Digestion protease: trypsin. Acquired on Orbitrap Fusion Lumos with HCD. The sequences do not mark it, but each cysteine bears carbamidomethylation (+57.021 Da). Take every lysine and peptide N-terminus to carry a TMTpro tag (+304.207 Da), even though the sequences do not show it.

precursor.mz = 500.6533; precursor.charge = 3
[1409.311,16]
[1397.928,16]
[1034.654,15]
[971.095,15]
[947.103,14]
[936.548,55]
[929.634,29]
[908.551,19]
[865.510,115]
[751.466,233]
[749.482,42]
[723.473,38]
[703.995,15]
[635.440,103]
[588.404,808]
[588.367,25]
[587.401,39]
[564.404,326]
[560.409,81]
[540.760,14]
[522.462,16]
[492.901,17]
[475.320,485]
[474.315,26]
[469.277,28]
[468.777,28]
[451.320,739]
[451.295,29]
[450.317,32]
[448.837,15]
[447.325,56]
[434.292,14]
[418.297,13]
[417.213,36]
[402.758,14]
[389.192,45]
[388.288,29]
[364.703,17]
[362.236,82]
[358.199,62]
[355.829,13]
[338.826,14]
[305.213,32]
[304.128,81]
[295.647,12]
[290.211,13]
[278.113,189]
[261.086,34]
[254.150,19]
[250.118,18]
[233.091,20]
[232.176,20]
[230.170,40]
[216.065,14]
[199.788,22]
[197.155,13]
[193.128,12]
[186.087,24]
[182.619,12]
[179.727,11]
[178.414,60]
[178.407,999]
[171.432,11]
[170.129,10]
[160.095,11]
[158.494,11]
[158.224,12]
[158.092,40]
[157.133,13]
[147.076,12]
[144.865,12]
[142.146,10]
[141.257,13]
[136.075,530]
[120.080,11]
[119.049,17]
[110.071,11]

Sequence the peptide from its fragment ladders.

For the precursor at m/z 500.6533 in charge state 3+, the neutral mass is 1498.938 Da.

y ladder (C-terminus first), start = water + proton (19.018):
y1 451.320: +432.302 = K(+304.21)
y2 564.404: +113.084 = L/I
y3 635.440: +71.036 = A
y4 749.482: +114.042 = N
Gap between the last y ion and the whole peptide (MH+): 750.46 = unidentified residues

b series | from N-terminus | start H+ (1.007):
b1 362.236: +361.229 = G with the terminal +304.21
b2 475.320: +113.084 = L/I
b3 588.404: +113.084 = L/I
b4 751.466: +163.062 = Y
b5 865.510: +114.044 = N
b6 936.548: +71.038 = A
Mass difference, last b ion to MH+ minus H2O: 545.39 = a gap (could be K(+304.21) + L/I, in either order)

The matched peptide is GLIYNALK, calculated mass 1498.937 Da. The steps do not tell L from I, so the letters chosen there are not shown by the ladders.

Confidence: firm, 99%
Fragment ions: 136.075 (imm. Y); 158.092 (NA-CO internal); 186.087 (NA internal); 250.118 (YN-CO internal); 278.113 (YN internal); 305.213 (intact tag); 362.236 (b1); 434.292 (y1-NH3); 447.325 (a2); 451.320 (y1); 475.320 (b2); 560.409 (a3); 564.404 (y2); 588.404 (b3); 635.440 (y3); 723.473 (a4); 749.482 (y4); 751.466 (b4); 865.510 (b5); 908.551 (a6); 936.548 (b6)